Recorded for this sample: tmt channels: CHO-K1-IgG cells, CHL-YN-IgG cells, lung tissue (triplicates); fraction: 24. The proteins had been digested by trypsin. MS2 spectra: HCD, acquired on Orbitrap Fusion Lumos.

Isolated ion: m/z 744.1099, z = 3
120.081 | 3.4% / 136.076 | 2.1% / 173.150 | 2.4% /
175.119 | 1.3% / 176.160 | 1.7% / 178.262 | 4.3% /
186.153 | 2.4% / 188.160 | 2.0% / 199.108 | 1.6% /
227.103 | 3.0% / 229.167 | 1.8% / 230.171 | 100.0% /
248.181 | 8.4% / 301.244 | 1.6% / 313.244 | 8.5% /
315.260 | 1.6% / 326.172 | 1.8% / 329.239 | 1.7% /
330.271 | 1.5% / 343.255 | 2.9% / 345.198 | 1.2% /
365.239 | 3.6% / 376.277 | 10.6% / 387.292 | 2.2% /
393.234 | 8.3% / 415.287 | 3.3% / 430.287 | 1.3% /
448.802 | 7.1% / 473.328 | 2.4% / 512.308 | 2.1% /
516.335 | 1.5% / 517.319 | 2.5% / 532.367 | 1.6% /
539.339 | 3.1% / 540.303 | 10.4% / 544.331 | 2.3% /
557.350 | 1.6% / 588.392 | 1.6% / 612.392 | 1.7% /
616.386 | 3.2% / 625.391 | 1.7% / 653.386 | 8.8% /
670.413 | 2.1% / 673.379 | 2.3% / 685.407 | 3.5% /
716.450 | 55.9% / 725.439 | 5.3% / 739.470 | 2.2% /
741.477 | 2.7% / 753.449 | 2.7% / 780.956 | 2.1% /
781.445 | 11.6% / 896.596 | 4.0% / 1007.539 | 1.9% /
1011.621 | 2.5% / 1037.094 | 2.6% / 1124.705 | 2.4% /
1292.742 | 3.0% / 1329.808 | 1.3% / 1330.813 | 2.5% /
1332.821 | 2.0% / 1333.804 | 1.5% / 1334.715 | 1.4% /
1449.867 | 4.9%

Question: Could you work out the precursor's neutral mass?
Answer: A neutral mass of 2229.308 Da follows from (m/z − 1.00728) × 3.

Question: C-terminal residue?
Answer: It is lysine (K).

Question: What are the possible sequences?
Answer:
#1 (+229.16)-YFLQPEVLDK(+229.16)YK(+229.16)	0.99

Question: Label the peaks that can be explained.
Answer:
* 120.081 = imm. F
* 136.076 = imm. Y
* 230.171 = whole tag
* 326.172 = int(PEV)
* 365.239 = a1+
* 376.277 = y1+
* 393.234 = b1+
* 448.802 = y3++
* 512.308 = a2+
* 539.339 = y2+
* 540.303 = b2+
* 612.392 = y6++
* 625.391 = a3+
* 653.386 = b3+
* 725.439 = y8++
* 753.449 = a4+
* 780.956 = y9-NH3++
* 781.445 = b4+
* 896.596 = y3+
* 1007.539 = b6+
* 1011.621 = y4+
* 1124.705 = y5+
* 1334.715 = b9+
* 1449.867 = y8+

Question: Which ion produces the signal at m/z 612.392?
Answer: Identity of m/z 612.392: y6++ - the last 6 residues (VLDKYK), charge 2+.

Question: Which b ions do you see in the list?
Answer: b1, b2, b3, b4, b6 and b9.

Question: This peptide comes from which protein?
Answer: Neutral cholesterol ester hydrolase 1 (Nceh1, G3H6H1), residues 168 to 179.